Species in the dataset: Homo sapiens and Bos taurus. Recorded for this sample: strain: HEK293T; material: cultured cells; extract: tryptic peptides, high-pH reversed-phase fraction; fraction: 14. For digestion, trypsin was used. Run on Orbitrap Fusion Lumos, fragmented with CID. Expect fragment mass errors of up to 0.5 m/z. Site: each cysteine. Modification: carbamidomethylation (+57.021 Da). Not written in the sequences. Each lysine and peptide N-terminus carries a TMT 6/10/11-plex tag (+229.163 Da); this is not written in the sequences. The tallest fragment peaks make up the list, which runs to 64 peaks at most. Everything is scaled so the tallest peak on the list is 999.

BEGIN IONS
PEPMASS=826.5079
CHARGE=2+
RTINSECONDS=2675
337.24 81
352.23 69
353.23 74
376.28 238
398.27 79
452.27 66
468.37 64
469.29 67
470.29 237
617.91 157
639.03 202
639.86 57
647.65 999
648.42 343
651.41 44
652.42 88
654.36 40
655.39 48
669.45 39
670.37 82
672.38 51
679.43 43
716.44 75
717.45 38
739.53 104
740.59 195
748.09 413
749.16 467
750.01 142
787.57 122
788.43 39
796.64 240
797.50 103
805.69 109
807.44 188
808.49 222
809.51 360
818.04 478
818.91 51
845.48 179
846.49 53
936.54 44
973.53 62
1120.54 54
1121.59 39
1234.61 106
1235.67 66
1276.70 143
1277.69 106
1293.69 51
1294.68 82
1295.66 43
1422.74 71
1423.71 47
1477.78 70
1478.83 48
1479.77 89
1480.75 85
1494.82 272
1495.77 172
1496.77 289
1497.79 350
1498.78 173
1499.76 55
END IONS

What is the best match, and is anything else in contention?
EKEQFRK, probability 98%

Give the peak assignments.
- 376.28: y1
- 679.43: y3
- 807.44: y4
- 936.54: y5
- 1293.69: y6
- 647.65: y6²⁺
- 716.44: b2
- 845.48: b3
- 973.53: b4
- 1120.54: b5
- 1276.70: b6
- 717.45: b2 iso1
- 846.49: b3 iso1
- 1121.59: b5 iso1
- 1277.69: b6 iso1

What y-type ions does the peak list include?
y1, y3, y4, y5 and y6.